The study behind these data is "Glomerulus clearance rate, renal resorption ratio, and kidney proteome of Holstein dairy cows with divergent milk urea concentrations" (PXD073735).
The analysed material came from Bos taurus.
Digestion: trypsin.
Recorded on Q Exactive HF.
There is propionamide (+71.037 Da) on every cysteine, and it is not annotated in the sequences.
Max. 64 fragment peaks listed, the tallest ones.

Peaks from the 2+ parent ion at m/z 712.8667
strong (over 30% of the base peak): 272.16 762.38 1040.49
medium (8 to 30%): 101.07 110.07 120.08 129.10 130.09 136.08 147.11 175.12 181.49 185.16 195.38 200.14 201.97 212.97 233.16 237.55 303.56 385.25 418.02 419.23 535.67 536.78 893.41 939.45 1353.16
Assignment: TGIIFMPGTTQMK
Certainty: probable, 90%
PTMs: none | Theoretical neutral mass: 1423.7203 Da | Precursor mass error: -1.0 ppm | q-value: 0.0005 | Measured neutral mass: 1423.719 Da
Explained peaks: 101.07 [immonium Q]; 120.08 [immonium F]; 129.10 [y1-18]; 130.09 [y1-17]; 147.11 [y1]; 272.16 [b3]; 385.25 [b4]; 762.38 [y7]; 893.41 [y8]; 1040.49 [y9]